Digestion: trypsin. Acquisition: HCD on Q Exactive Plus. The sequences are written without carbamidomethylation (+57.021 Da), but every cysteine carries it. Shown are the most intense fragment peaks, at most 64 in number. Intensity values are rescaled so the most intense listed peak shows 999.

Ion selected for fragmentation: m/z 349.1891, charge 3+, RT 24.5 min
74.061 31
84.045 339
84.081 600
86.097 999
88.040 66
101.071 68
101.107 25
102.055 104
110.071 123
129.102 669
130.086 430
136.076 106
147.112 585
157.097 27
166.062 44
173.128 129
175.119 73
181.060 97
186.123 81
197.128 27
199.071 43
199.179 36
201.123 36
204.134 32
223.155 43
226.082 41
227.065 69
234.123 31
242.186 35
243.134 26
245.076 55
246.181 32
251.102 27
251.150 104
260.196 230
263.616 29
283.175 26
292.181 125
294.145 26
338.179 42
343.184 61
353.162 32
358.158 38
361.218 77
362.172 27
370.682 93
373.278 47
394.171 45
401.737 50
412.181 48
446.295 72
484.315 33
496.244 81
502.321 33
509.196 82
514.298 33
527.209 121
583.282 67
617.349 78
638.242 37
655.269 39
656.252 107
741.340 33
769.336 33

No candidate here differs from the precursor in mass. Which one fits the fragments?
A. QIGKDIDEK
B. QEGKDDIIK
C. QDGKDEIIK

Option C, QDGKDEIIK.

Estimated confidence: confident, 99%
Matched peaks:
147.112: y1
74.061: y1++
260.196: y2
373.278: y3
502.321: y4
617.349: y5
401.737: y7++
129.102: y1-H2O
130.086: y1-NH3
242.186: y2-H2O
484.315: y4-H2O
226.082: b2-H2O
227.065: b2-NH3
412.181: b4-NH3
527.209: b5-NH3
263.616: b5-H2O++
655.269: b6-H2O
656.252: b6-NH3
769.336: b7-NH3
101.071: a1
343.184: precursor-H2O+++
186.123: internal GK
243.134: internal EI
245.076: internal DE
358.158: internal DEI
84.045: imm(E-H2O)
84.081: imm(K-NH3)
86.097: imm(L/I)
88.040: imm(D)
101.107: imm(K)
102.055: imm(E)